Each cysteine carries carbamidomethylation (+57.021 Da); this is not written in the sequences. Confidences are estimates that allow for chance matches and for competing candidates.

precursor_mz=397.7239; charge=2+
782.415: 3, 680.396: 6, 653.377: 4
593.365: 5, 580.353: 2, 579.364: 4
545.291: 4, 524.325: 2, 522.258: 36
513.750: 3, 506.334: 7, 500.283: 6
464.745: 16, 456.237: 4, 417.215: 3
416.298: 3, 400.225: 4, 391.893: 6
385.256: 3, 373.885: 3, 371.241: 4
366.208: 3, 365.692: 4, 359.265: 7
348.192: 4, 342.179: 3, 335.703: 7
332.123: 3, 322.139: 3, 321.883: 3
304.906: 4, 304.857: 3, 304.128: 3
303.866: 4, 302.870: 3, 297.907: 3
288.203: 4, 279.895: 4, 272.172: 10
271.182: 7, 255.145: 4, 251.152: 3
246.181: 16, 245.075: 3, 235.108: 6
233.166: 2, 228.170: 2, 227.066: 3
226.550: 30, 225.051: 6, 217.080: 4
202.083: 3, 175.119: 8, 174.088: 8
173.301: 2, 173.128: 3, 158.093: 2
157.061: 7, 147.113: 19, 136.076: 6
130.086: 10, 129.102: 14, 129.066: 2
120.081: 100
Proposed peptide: NSSFIVK, 99%
Monoisotopic mass: 793.4334 Da; Backbone bonds with an ion: 6 of 6; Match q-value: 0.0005; Order not fixed by the main ion series: none
Fragment ions: 120.081: Imm-F, 147.113: y1, 246.181: y2, 129.102: y1-18, 130.086: y1-17, 174.088: a2, 359.265: y3, 506.334: y4, 680.396: y6, 593.365: y5, 348.192: internal-SFI, 304.128: internal-SSF-18, 322.139: internal-SSF, 202.083: b2, 228.170: y2-18

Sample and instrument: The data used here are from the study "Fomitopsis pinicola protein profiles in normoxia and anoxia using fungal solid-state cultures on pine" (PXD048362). Sample: Fomitopsis pinicola. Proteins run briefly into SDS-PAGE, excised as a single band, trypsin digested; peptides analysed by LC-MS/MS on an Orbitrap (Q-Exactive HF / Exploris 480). enzyme=trypsin. Acquisition was done on Orbitrap Exploris 480.